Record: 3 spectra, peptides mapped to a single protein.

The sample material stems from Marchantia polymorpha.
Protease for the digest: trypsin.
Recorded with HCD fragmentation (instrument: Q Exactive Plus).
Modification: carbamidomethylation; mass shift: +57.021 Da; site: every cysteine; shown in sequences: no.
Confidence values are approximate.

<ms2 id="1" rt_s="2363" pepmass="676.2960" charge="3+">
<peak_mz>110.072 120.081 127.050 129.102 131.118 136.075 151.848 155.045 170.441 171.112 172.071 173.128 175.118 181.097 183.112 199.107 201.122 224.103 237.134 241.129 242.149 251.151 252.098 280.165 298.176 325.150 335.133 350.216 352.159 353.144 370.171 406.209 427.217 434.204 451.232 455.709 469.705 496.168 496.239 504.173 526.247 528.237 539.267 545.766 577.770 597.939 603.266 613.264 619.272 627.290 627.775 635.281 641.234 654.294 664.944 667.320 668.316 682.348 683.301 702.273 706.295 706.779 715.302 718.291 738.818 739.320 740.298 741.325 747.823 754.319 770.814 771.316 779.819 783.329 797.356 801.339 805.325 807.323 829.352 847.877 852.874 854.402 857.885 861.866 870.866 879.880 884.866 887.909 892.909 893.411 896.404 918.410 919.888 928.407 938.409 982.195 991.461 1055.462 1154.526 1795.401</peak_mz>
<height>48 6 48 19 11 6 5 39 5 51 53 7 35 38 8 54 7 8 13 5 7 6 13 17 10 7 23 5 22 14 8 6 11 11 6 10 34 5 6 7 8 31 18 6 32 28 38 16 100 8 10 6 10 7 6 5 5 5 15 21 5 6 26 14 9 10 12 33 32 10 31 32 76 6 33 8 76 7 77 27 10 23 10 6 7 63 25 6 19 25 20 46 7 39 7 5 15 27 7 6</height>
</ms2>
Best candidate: GNPTVECDVHLSDGSM(ox)HR, very strong, 99%
Interpreted peaks: [(110.072, "H immonium"), (155.045, "b2-NH3"), (171.112, "internal-PT-CO"), (172.071, "b2"), (173.128, "internal-TV-CO"), (175.118, "y1"), (181.097, "internal-PT-H2O"), (183.112, "internal-TV-H2O"), (199.107, "internal-PT"), (201.122, "internal-TV"), (237.134, "internal-VH"), (241.129, "a3"), (251.151, "internal-HL"), (252.098, "b3-NH3"), (280.165, "internal-PTV-H2O"), (298.176, "internal-PTV"), (350.216, "internal-VHL"), (352.159, "b4-H2O"), (353.144, "b4-NH3"), (370.171, "b4"), (427.217, "internal-PTVE"), (451.232, "b5-H2O"), (496.239, "y9-CH4SO(2+)"), (504.173, "internal-VECD"), (528.237, "y9(2+)"), (539.267, "y5-CH4SO"), (577.770, "y10(2+)"), (603.266, "y5"), (619.272, "y16(3+)"), (635.281, "y11(2+)"), (654.294, "y6-CH4SO"), (683.301, "y12-CH4SO(2+)"), (702.273, "internal-PTVECD"), (706.295, "y12-H2O(2+)"), (706.779, "y12-NH3(2+)"), (715.302, "y12(2+)"), (718.291, "y6"), (740.298, "b7-H2O"), (741.325, "b14(2+)"), (747.823, "y13-CH4SO(2+)"), (770.814, "y13-H2O(2+)"), (771.316, "y13-NH3(2+)"), (779.819, "y13(2+)"), (797.356, "y14-CH4SO(2+)"), (805.325, "y7"), (829.352, "y14(2+)"), (847.877, "y15-CH4SO(2+)"), (870.866, "y15-H2O(2+)"), (879.880, "y15(2+)"), (896.404, "y16-CH4SO(2+)"), (918.410, "y8"), (919.888, "y16-NH3(2+)"), (928.407, "y16(2+)"), (1055.462, "y9"), (1154.526, "y10")]

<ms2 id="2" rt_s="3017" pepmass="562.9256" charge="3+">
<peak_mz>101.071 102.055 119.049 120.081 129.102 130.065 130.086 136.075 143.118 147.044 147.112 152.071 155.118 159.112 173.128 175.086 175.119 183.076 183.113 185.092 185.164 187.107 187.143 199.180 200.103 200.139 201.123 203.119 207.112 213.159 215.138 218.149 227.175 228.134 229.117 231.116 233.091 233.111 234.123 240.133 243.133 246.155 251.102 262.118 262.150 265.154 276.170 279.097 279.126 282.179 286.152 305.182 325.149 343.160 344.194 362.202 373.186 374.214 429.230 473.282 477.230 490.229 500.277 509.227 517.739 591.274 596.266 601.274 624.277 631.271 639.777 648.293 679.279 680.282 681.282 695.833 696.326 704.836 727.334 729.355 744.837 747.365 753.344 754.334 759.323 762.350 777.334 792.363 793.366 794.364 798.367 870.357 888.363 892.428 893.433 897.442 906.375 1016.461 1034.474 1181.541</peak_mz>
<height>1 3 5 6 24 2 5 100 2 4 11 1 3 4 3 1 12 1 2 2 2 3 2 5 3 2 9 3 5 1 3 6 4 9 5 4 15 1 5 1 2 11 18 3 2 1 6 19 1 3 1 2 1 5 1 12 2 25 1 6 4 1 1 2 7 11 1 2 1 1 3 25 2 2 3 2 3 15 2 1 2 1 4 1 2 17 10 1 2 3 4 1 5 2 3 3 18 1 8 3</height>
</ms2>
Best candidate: YDLNFKEEGNDGSAK, very strong, 99%
Interpreted peaks: [(102.055, "E immonium"), (120.081, "F immonium"), (129.102, "y1-H2O"), (130.086, "y1-NH3"), (136.075, "Y immonium"), (147.112, "y1"), (200.139, "y2-H2O"), (201.123, "y2-NH3"), (218.149, "y2"), (228.134, "internal-LN"), (229.117, "internal-DL"), (234.123, "internal-NF-CO"), (251.102, "a2"), (262.118, "internal-NF"), (276.170, "internal-FK"), (279.097, "b2"), (305.182, "y3"), (343.160, "internal-DLN"), (344.194, "y4-H2O"), (362.202, "y4"), (477.230, "y5"), (490.229, "internal-DLNF"), (509.227, "y10-NH3(2+)"), (517.739, "y10(2+)"), (591.274, "y6"), (631.271, "y7-NH3"), (639.777, "y12-NH3(2+)"), (648.293, "y7"), (695.833, "y13-H2O(2+)"), (696.326, "y13-NH3(2+)"), (704.836, "y13(2+)"), (753.344, "y14-H2O(2+)"), (759.323, "y8-H2O"), (762.350, "y14(2+)"), (777.334, "y8"), (888.363, "y9-H2O"), (906.375, "y9"), (1016.461, "y10-H2O"), (1034.474, "y10"), (1181.541, "y11")]

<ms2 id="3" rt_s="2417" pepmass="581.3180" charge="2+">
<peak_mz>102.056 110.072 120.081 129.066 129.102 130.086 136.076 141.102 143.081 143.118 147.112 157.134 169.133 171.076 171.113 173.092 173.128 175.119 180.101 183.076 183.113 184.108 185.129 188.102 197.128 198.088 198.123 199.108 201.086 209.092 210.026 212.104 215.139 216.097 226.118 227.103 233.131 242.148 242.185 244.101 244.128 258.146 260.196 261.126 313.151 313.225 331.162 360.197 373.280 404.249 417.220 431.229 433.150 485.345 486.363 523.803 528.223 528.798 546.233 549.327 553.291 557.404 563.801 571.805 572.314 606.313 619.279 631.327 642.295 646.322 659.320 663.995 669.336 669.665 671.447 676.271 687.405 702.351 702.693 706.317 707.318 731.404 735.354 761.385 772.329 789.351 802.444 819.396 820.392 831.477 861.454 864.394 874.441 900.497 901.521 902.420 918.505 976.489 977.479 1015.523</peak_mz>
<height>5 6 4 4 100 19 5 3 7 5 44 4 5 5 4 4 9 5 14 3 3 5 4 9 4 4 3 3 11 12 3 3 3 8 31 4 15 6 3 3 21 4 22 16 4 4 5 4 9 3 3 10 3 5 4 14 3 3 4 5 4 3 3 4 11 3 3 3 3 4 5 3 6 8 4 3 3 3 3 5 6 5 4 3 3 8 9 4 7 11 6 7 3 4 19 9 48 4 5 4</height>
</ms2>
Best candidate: DKSCNALLLK, very strong, 99%
Interpreted peaks: [(129.102, "y1-H2O"), (130.086, "y1-NH3"), (147.112, "y1"), (226.118, "b2-H2O"), (227.103, "b2-NH3"), (242.185, "y2-H2O"), (244.128, "b2"), (260.196, "y2"), (313.151, "b3-H2O"), (331.162, "b3"), (373.280, "y3"), (433.150, "internal-SCNA"), (486.363, "y4"), (523.803, "y9(2+)"), (557.404, "y5"), (572.314, "p-H2O(2+)"), (671.447, "y6"), (676.271, "b6"), (772.329, "b7-NH3"), (789.351, "b7"), (831.477, "y7"), (900.497, "y8-H2O"), (918.505, "y8"), (1015.523, "b9")]

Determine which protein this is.
phosphopyruvate hydratase (AXG93_1783s1050, A0A176VF03).

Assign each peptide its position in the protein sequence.
GNPTVECDVHLSDGSMHR (196-213), YDLNFKEEGNDGSAK (443-457), DKSCNALLLK (523-532).

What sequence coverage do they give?
That is 43 of 624 residues, so 7%.